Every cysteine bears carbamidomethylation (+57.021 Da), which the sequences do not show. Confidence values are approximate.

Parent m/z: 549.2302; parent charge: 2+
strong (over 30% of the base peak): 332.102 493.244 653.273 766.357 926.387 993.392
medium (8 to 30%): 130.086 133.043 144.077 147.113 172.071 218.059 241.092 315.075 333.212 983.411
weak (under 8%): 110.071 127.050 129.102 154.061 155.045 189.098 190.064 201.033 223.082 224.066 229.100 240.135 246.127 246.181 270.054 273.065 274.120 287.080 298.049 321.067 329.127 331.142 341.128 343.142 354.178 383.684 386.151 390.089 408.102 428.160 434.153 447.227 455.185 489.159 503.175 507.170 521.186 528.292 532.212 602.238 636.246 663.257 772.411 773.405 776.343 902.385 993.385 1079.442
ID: NGCLCCSVK (high)
PTMs: only the fixed ones; Molecular formula: C41H72N14O15S3; Theoretical neutral mass: 1096.4464 Da; Precursor mass error: -0.5 ppm; Matched intensity: 74%; Backbone bonds with an ion: 8 of 8; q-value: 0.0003; Observed mass: 1096.446 Da; Order not shown by the fragments: none
What each peak is: 129.102 (y1-H2O) | 130.086 (y1-NH3) | 133.043 (imm(C(cam))) | 144.077 (a2) | 147.113 (y1) | 154.061 (b2-H2O) | 155.045 (b2-NH3) | 172.071 (b2) | 190.064 (int GC-CO) | 218.059 (int GC) | 246.127 (int CL-CO) | 246.181 (y2) | 274.120 (int CL) | 315.075 (b3-NH3) | 321.067 (int CC) | 331.142 (int GCL) | 332.102 (b3) | 333.212 (y3) | 383.684 (y6 2+) | 390.089 (int CCS-H2O) | 408.102 (int CCS) | 428.160 (b4-NH3) | 434.153 (int CLC) | 455.185 (y7-NH3 2+) | 493.244 (y4) | 507.170 (int CCSV) | 521.186 (int LCCS) | 636.246 (y5-NH3) | 653.273 (y5) | 766.357 (y6) | 926.387 (y7) | 983.411 (y8)

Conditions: Cleavage enzyme: trypsin. MS/MS acquired on Orbitrap Fusion Lumos.